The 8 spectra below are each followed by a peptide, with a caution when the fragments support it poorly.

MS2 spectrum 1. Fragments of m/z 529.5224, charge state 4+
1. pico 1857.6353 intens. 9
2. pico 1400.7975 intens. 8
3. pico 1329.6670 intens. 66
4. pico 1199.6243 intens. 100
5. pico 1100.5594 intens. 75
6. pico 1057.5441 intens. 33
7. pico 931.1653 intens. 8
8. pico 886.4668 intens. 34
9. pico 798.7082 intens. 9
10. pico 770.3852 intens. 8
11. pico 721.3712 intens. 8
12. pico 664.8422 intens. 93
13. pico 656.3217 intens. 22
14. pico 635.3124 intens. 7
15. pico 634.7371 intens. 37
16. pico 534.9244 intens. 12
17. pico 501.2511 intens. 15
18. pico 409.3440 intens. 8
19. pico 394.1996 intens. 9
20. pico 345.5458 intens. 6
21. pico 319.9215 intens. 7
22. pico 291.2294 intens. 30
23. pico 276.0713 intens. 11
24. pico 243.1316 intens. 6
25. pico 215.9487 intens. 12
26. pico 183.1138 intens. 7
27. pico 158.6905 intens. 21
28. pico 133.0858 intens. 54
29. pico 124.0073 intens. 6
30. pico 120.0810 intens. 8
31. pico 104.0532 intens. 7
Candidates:
  MDGSLGLIEVVDVSTMHRR, probability 90%
Peaks accounted for: y6 2+ (394.1996), y7 (886.4668), y8 2+ (501.2511), y9 (1100.5594), y10 (1199.6243), y11 2+ (664.8422), y12 2+ (721.3712), y6-NH3 (770.3852), y11-NH3 2+ (656.3217), int IE (243.1316), imm(M) (104.0532)

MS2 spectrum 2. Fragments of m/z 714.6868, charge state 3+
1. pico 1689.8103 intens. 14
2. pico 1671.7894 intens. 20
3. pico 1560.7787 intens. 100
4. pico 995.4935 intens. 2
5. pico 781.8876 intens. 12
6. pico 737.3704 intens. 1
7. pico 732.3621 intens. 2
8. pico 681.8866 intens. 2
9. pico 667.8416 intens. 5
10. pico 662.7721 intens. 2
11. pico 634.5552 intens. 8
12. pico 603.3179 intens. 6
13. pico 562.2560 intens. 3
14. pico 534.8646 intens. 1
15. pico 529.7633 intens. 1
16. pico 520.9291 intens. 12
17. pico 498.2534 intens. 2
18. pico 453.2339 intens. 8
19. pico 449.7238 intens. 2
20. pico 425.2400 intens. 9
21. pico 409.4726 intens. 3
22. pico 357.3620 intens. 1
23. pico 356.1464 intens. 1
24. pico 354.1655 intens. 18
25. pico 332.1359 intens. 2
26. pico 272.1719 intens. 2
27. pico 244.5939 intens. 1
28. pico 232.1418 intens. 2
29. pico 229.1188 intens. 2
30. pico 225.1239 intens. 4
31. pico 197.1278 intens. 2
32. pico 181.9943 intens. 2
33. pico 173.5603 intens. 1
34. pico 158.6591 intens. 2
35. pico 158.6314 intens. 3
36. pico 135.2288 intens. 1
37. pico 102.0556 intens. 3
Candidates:
  [-17.0265]-QLEVEPEEPEAENKHKPR, probability 90%
Peaks accounted for: y2 (272.1719), y10 2+ (603.3179), y11 2+ (667.8416), y12 2+ (732.3621), y13 (1560.7787), y14 (1689.8103), b2 (225.1239), b3 (354.1655), b4 (453.2339), y14-H2O (1671.7894), a2 (197.1278), a4 (425.2400), int EV (229.1188), int EPE (356.1464), imm(E) (102.0556)

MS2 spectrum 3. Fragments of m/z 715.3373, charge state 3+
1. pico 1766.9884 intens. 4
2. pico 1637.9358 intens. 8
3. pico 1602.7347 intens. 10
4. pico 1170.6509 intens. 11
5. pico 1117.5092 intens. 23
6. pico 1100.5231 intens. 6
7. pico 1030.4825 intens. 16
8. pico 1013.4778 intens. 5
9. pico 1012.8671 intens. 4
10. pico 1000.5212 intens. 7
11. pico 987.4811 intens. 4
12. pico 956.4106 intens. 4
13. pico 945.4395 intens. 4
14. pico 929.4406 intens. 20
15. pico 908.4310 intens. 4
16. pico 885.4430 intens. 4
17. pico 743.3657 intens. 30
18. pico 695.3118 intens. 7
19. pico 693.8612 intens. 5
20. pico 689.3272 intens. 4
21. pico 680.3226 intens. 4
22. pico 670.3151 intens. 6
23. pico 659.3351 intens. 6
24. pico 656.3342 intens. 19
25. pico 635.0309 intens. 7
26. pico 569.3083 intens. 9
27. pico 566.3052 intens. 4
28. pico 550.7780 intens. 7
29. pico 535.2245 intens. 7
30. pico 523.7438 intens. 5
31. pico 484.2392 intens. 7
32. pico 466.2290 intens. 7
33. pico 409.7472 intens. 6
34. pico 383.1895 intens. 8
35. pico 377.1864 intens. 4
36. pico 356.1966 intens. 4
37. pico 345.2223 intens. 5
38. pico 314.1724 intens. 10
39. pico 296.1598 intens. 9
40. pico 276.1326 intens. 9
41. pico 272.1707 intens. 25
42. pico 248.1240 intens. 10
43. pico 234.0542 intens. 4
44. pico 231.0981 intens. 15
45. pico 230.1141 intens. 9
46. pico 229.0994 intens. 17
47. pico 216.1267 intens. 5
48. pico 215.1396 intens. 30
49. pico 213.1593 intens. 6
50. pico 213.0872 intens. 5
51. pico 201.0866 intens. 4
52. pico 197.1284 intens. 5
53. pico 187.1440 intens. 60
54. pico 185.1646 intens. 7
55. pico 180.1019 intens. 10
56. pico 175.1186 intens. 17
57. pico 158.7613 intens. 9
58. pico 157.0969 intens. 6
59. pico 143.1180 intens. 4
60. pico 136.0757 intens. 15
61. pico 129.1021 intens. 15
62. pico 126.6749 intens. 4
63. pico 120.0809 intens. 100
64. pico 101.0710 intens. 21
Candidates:
  TLTTSGTLSTHMDQQFFQT, probability 90%
Peaks accounted for: y2 (248.1240), y5 (670.3151), b2 (215.1396), b11 2+ (550.7780), b15 (1602.7347), y2-H2O (230.1141), y2-NH3 (231.0981), y3-H2O (377.1864), y17-H2O 2+ (956.4106), y18-NH3 2+ (1013.4778), b2-H2O (197.1284), a2 (187.1440), imm(Q) (101.0710), imm(F) (120.0809)

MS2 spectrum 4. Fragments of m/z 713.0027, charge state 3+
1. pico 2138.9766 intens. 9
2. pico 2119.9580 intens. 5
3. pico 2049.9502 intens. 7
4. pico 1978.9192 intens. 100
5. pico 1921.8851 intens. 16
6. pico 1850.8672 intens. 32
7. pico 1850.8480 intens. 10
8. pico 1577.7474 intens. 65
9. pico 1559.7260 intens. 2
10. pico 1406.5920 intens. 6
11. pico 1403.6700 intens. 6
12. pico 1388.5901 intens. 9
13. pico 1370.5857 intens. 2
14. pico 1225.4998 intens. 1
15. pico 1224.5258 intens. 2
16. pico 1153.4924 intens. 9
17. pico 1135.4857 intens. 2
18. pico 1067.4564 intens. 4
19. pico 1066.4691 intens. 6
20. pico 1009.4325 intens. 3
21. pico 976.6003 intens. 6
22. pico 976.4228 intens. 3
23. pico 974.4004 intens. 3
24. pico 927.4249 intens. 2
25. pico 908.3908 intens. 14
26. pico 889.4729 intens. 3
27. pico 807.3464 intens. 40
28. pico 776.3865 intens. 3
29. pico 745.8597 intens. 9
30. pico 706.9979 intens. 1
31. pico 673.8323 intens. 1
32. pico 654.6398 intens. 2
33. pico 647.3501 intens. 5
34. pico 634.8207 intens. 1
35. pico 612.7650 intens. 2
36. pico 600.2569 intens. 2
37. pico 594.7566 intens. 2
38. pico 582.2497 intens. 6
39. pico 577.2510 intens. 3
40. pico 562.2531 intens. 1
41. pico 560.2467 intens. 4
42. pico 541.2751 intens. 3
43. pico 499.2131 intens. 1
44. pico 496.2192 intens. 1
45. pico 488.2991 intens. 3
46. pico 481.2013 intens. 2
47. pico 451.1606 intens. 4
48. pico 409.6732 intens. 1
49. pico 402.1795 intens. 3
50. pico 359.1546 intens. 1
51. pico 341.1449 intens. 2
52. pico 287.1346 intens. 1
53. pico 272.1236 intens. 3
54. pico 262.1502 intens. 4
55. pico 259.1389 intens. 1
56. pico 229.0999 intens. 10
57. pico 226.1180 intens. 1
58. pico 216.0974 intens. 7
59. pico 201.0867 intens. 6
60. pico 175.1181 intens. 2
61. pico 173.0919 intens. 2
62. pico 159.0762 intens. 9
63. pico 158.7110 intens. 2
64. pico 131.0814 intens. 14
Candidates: none found

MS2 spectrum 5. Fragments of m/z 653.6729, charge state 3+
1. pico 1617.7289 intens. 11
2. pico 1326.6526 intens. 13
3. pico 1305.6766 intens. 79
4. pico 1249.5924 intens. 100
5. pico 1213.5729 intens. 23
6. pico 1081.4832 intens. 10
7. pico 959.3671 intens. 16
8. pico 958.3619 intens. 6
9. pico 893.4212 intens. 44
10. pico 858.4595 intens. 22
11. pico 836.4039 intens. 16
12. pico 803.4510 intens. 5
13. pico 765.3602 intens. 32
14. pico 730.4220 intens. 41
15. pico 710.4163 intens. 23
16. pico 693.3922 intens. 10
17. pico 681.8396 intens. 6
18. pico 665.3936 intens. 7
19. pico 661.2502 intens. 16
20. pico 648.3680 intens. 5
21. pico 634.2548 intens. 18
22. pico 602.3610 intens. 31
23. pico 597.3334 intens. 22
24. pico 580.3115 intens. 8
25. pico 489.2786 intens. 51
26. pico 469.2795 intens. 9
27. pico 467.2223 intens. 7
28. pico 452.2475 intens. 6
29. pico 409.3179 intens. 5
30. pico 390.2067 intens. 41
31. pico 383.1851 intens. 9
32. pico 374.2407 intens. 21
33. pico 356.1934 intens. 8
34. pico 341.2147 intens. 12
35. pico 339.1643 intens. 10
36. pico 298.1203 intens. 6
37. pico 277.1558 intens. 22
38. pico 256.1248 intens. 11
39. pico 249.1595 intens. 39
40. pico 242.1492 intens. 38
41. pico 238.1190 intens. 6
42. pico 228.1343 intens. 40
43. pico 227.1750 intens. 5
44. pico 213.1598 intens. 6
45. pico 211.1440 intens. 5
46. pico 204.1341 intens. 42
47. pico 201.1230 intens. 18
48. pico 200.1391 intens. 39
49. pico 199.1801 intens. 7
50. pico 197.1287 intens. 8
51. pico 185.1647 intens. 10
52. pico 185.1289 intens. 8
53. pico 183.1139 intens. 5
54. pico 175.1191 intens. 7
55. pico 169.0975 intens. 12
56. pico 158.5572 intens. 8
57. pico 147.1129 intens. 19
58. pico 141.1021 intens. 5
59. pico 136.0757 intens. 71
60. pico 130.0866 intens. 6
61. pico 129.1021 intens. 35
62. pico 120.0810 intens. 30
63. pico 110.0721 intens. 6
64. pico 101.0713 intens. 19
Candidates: no confident match

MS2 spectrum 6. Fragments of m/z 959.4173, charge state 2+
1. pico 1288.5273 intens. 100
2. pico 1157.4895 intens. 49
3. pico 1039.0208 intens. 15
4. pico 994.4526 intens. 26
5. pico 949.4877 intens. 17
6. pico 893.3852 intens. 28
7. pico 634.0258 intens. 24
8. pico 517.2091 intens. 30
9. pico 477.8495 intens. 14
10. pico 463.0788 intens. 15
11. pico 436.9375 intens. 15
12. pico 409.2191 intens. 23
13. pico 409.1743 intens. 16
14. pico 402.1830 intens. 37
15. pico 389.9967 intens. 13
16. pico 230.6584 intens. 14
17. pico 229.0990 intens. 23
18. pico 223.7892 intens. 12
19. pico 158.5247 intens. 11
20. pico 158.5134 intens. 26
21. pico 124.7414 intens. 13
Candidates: no peptide assigned

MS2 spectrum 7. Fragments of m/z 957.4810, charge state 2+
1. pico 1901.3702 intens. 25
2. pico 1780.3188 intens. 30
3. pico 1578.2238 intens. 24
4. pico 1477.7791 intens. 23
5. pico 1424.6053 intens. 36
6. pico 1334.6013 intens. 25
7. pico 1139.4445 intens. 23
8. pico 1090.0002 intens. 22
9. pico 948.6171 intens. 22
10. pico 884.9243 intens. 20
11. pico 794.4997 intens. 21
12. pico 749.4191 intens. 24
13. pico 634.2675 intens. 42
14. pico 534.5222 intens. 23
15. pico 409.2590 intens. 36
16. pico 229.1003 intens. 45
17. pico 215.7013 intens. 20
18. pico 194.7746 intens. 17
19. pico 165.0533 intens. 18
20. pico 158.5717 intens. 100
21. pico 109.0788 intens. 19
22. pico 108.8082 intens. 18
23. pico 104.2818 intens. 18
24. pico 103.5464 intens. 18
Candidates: none found

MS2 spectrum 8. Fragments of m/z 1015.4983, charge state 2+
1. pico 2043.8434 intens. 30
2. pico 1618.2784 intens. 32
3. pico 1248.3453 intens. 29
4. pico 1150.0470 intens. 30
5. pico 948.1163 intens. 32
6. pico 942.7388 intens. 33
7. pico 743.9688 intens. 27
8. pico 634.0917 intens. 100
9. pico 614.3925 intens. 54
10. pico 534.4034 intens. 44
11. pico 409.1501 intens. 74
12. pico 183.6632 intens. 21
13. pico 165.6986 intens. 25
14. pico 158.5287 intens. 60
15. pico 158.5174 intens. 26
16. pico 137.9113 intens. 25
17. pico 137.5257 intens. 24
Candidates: unassigned

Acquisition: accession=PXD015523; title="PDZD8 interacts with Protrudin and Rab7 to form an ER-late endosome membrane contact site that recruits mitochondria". Sample: Homo sapiens. Digest: trypsin. The measurements were made on Q Exactive Plus. These are deconvoluted peaks, so an ion of higher charge, the precursor included, can appear at its 1+ m/z.